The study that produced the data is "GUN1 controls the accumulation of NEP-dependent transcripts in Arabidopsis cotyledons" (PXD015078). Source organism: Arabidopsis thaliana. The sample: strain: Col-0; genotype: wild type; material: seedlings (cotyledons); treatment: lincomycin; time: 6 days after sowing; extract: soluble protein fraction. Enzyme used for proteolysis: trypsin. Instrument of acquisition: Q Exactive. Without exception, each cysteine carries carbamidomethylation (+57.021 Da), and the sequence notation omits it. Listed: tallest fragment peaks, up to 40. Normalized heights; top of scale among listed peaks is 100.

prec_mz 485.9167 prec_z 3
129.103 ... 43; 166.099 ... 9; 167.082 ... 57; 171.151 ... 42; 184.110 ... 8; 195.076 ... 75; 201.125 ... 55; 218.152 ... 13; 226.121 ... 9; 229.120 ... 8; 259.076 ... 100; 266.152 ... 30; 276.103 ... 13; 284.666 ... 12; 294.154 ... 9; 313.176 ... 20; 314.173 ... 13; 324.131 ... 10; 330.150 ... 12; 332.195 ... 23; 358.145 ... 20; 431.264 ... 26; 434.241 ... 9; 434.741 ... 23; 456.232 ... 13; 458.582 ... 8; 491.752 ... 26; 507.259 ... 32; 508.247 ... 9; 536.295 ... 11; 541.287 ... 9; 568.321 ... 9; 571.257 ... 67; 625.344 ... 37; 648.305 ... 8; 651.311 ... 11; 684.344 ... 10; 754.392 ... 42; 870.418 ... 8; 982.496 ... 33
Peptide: QM(ox)VVDIEGHVNKA (99%)
Molecular formula: C61H102N18O21S
Calculated mass: 1454.7188 Da
Error: +6.5 ppm
Backbone bonds with an ion: 10 of 12
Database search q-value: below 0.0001
Observed mass: 1454.728 Da
Matched peaks:
  201.125 y(2)-NH3
  218.152 y(2)
  229.120 internal DI
  259.076 b(2)-NH3
  276.103 b(2)
  284.666 y(5)²⁺
  313.176 y(6)²⁺
  314.173 internal VVD
  324.131 internal EGH
  332.195 y(3)
  358.145 b(3)-NH3
  431.264 y(4)
  434.241 y(8)²⁺
  456.232 b(4)-H2O
  491.752 y(9)²⁺
  541.287 y(10)²⁺
  568.321 y(5)
  571.257 b(5)-H2O
  625.344 y(6)
  684.344 b(6)-H2O
  754.392 y(7)
  870.418 b(8)-H2O
  982.496 y(9)